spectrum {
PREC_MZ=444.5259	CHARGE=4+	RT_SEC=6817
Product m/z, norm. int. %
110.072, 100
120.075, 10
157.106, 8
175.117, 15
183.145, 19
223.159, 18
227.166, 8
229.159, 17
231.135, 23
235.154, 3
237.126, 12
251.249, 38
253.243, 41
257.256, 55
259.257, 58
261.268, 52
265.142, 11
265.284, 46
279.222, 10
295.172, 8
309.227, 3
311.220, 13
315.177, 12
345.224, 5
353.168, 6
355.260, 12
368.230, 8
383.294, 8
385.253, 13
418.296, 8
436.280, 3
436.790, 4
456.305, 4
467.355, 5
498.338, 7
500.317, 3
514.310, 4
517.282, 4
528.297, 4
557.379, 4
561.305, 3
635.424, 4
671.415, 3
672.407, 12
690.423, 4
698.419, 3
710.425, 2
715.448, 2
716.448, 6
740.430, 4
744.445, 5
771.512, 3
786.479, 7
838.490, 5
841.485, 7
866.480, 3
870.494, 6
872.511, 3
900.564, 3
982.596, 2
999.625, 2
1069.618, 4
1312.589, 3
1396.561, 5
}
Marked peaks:
| m/z | ion |
|---|---|
| 175.12 | y1 |
| 385.25 | y3 |
| 498.34 | y4 |
| 418.30 | b1 |
| 786.48 | b4 |
| 514.31 | b6(2+) |
| 744.45 | b10(2+) |
| 157.11 | y1-18 |
| 368.23 | y3-17 |
| 557.38 | b2-17 |
| 671.42 | b3-18 |
| 672.41 | b3-17 |
| 110.07 | imm H |
Peptide: [TMTpro]-LRDPLQIHLPLR
Assignment confidence: 90%
PTMs: a TMTpro tag on the N-terminus
Chemical formula: C75[13C]7H140N22[15N]2O19
Calculated mass: 1774.0902 Da
Mass error: -8.8 ppm
Bond coverage: 7 of 11
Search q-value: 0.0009
Precursor neutral mass: 1774.074 Da

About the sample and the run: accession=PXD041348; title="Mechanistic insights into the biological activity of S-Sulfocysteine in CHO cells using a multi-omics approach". The analysed material came from Cricetulus griseus. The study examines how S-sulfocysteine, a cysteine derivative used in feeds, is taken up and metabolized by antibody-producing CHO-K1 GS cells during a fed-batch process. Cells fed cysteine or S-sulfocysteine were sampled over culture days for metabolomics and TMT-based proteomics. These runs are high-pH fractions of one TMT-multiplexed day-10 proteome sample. Conditions of this sample: run type: fraction series; strain: CHO-K1 GS; material: cells; extract: tryptic peptides, high pH reversed-phase fraction; fraction: fraction 4. Cleaved with trypsin. The experiment used timsTOF Pro as its mass spectrometer.